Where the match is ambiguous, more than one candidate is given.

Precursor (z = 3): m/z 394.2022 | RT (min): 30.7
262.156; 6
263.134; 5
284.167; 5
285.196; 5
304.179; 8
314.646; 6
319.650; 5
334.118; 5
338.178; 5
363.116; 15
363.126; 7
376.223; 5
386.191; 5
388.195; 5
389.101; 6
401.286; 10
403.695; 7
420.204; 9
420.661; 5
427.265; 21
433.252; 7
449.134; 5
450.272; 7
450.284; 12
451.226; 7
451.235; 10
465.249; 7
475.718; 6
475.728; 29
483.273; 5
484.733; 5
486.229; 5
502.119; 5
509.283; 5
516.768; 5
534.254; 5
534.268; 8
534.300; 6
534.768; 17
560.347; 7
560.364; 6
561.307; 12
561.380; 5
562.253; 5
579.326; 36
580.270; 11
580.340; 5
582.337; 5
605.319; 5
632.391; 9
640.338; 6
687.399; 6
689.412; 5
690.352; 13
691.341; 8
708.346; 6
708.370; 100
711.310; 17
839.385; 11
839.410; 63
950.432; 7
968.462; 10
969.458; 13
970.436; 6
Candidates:
#1 LVEMEEFRK: near certain
PTMs: none
Calculated monoisotopic mass: 1179.5958 Da
Mass error: -9.3 ppm
Matched intensity: 49%
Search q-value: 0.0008
Source protein: Vitamin B12 import ATP-binding protein BtuD (NEF87_003912, A0ABY6HVS8)
Order taken from the database: F7-K9
Marked peaks: y3 at 450.284; y4 at 579.326; y5 at 708.370; y6 at 839.410; y6²⁺ at 420.204; y7 at 968.462; y7²⁺ at 484.733; y8²⁺ at 534.268; y3-NH3 at 433.252; y4-H2O at 561.307; y5-H2O at 690.352; y5-NH3 at 691.341; y7-H2O at 950.432; y7-H2O²⁺ at 475.728; prec-H2O³⁺ at 388.195; int. FR at 304.179

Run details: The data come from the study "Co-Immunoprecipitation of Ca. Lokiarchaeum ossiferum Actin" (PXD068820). Sample organism: Candidatus Lokiarchaeum ossiferum. Sample details: material: formaldehyde-crosslinked cell lysate; treatment: IgG beads (control); extract: immunoprecipitation, on-bead digest. The peptides result from digestion with trypsin. Mass spectrometer used: timsTOF HT.